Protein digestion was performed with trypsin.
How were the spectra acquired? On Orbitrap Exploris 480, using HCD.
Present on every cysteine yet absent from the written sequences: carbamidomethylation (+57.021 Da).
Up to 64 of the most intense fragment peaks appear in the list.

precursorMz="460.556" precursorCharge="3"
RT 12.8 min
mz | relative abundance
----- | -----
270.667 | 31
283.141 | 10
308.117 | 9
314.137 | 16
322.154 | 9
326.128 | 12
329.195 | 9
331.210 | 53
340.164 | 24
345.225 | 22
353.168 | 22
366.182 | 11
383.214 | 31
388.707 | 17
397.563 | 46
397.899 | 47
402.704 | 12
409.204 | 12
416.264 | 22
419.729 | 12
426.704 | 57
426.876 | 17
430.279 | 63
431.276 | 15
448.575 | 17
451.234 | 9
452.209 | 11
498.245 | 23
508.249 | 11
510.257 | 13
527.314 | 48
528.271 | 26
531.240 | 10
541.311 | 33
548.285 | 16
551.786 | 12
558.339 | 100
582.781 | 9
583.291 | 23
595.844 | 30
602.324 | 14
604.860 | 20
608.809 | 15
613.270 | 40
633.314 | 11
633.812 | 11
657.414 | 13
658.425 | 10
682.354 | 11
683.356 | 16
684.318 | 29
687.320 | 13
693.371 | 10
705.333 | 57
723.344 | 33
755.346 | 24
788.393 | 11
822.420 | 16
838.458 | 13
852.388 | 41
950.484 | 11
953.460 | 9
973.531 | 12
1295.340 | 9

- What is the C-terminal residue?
  Arginine [R].

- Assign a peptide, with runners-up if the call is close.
  TPDTLPAADDAHR, confident, 99%

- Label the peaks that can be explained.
  314.137 → b3
366.182 → y3-NH3
383.214 → y3
426.704 → y8 2+
426.876 → y12 3+
498.245 → y4
510.257 → b5-H2O
528.271 → b5
582.781 → y11-NH3 2+
613.270 → y5
684.318 → y6
755.346 → y7
852.388 → y8